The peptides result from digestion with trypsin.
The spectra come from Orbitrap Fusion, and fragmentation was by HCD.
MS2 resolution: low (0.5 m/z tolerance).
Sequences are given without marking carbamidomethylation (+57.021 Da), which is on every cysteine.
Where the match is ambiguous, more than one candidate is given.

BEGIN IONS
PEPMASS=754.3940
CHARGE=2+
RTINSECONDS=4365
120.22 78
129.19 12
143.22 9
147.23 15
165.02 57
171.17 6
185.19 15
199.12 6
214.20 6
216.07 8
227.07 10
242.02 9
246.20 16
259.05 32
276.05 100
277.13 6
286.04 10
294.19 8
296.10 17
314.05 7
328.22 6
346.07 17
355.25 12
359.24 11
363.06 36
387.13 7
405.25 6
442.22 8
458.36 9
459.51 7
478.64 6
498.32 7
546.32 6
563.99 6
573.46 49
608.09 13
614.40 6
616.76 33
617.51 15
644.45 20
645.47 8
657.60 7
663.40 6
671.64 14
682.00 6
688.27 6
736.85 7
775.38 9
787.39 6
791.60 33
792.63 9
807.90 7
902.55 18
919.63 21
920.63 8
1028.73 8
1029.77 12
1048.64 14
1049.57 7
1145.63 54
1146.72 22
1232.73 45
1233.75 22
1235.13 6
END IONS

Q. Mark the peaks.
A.
| m/z | ion |
|---|---|
| 147.23 | y1 |
| 246.20 | y2 |
| 359.24 | y3 |
| 458.36 | y4 |
| 573.46 | y5 |
| 644.45 | y6 |
| 791.60 | y7 |
| 919.63 | y8 |
| 1048.64 | y9 |
| 1145.63 | y10 |
| 1232.73 | y11 |
| 616.76 | y11^2 |
| 276.05 | b2 |
| 363.06 | b3 |
| 129.19 | y1-H2O |
| 902.55 | y8-NH3 |
| 608.09 | y11-H2O^2 |
| 346.07 | b3-NH3 |
| 442.22 | b4-H2O |
| 645.47 | y6 M+1 |
| 792.63 | y7 M+1 |
| 920.63 | y8 M+1 |
| 1049.57 | y9 M+1 |
| 1146.72 | y10 M+1 |
| 1233.75 | y11 M+1 |

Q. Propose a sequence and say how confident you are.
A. FQSPEQFADVIVK [0.99]

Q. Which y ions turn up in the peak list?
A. y1, y2, y3, y4, y5, y6, y7, y8, y9, y10 and y11.

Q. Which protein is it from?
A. Efflux pump membrane transporter (BK022_01270, A0A1S1PAG3), residues 243 to 255; it is shared, with other genes numbering 1.

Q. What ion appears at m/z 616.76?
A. That's y11^2 at m/z 616.76, in other words the last 11 residues (SPEQFADVIVK), charge 2+.

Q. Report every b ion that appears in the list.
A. b2 and b3.